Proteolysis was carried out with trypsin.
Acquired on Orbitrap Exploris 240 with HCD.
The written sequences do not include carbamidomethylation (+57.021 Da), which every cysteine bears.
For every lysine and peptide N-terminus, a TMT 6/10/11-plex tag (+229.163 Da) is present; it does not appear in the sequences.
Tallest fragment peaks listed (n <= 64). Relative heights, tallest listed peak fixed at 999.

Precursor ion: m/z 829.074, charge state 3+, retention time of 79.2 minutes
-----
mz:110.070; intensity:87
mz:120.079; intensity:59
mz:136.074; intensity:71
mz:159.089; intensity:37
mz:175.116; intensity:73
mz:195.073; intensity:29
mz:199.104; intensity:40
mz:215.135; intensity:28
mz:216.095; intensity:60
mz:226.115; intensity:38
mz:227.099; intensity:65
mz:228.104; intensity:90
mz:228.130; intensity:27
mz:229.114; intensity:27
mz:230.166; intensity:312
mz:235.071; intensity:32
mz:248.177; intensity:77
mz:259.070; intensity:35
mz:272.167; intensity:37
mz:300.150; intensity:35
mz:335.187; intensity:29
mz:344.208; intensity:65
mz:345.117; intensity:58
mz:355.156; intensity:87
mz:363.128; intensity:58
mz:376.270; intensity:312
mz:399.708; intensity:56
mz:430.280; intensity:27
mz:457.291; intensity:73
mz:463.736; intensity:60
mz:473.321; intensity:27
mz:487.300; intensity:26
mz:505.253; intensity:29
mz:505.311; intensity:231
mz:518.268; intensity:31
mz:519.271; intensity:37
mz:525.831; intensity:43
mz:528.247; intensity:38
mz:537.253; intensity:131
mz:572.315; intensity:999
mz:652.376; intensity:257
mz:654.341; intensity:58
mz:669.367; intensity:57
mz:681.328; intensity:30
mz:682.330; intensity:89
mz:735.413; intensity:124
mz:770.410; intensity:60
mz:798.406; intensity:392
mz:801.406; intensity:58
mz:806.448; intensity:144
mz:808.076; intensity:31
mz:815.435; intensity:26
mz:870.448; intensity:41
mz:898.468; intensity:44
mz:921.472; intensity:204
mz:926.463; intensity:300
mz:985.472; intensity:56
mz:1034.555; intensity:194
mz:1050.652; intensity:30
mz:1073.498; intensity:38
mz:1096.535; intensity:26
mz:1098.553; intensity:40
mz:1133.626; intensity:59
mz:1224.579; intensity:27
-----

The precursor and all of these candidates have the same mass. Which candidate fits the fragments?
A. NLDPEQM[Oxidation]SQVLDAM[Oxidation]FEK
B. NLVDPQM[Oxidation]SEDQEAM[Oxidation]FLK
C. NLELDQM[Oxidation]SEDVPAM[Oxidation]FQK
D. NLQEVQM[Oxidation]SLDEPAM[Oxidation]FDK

NLDPEQM[Oxidation]SQVLDAM[Oxidation]FEK, listed as A. Matched ions (b and y): 13 for A, 3 for B, 3 for C and 3 for D.

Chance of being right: 99%
Peaks accounted for: 572.315 -> b3 | 798.406 -> b5 | 230.166 -> tag ion | 376.270 -> y1 | 926.463 -> b6 | 652.376 -> y3 | 505.311 -> y2 | 921.472 -> y6-64 | 1034.555 -> y7-64 | 806.448 -> y5-64 | 735.413 -> y4-64 | 355.156 -> internal-PEQ | 457.291 -> b2 | 227.099 -> internal-PE | 344.208 -> b1 | 216.095 -> internal-SQ | 770.410 -> a5 | 1133.626 -> y8-64 | 120.079 -> imm F | 363.128 -> internal-QM[Oxidation]S | 345.117 -> internal-QM[Oxidation]S-18 | 654.341 -> y9-18^2 | 669.367 -> b4 | 985.472 -> y6 | 898.468 -> a6 | 870.448 -> y5 | 1098.553 -> y7 | 199.104 -> internal-PE-28 | 1073.498 -> b7 | 300.150 -> internal-LDA | 235.071 -> internal-M[Oxidation]S | 229.114 -> internal-LD | 1224.579 -> b9-64 | 228.130 -> internal-QV | 487.300 -> y2-18 | 1096.535 -> b8-64